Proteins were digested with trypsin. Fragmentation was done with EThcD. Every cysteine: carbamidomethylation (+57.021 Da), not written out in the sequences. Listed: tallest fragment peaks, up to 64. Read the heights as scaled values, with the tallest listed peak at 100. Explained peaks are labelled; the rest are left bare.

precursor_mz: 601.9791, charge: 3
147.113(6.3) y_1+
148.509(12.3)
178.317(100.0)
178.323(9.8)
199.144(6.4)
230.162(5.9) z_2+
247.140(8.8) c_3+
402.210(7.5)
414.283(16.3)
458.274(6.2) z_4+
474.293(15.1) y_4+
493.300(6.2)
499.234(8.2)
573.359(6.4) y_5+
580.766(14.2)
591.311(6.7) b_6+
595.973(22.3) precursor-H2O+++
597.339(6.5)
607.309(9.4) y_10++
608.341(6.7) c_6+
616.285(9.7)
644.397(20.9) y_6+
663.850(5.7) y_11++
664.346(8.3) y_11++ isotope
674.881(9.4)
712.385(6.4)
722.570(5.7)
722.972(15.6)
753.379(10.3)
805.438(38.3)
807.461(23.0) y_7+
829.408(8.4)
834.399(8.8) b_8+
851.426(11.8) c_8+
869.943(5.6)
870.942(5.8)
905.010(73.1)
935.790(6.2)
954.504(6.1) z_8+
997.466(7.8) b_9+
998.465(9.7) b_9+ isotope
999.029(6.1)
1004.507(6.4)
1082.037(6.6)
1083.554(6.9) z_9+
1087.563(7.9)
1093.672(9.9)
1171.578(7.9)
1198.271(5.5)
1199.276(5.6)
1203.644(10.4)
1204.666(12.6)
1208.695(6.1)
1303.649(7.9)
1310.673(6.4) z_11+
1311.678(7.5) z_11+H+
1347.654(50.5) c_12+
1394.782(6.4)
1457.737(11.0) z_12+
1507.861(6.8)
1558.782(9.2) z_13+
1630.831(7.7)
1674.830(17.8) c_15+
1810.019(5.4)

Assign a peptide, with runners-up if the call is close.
{"AGTTFLNEYYAVDLVK": "99%"}

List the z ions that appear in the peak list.
z2, z4, z8, z9, z11, z12 and z13.

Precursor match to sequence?
The theoretical m/z is 601.9770, which gives an error of +3.5 ppm.

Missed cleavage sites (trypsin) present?
None were missed.

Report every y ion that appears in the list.
y1, y4, y5, y6, y7, y10 and y11.